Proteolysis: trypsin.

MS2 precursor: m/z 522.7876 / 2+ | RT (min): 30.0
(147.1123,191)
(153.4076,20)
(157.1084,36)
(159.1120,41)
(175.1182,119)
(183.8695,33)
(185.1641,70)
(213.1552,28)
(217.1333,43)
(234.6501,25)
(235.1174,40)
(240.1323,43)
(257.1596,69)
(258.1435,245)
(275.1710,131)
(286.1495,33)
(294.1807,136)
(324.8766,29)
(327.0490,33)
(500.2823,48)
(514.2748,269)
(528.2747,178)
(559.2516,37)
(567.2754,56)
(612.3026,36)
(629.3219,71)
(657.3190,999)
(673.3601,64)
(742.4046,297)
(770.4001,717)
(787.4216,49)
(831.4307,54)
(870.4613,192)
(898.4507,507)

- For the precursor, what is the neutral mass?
  With 1.00728 as the proton mass, (m/z − 1.00728) × 2 = 1043.561 Da.

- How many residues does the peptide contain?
  8 residues long.

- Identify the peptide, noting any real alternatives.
  REIEELQK, probability 99%

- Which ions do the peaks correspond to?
  y1 at 147.1123 | y2-H2O at 257.1596 | y2-NH3 at 258.1435 | y2 at 275.1710 | b2 at 286.1495 | a4 at 500.2823 | parent-NH3²⁺ at 514.2748 | b4 at 528.2747 | a5 at 629.3219 | b5 at 657.3190 | a6 at 742.4046 | b6 at 770.4001 | y7-H2O at 870.4613 | b7 at 898.4507

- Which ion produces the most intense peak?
  m/z 657.3190 is identified as b5, representing the first 5 residues (REIEE), charge 1+.

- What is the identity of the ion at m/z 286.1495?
  The signal at m/z 286.1495 is annotated b2: the first 2 residues (RE), charge 1+.

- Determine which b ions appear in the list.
  b2, b4, b5, b6 and b7.

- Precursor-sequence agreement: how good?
  A theoretical m/z of 522.7878 puts the error at -0.5 ppm.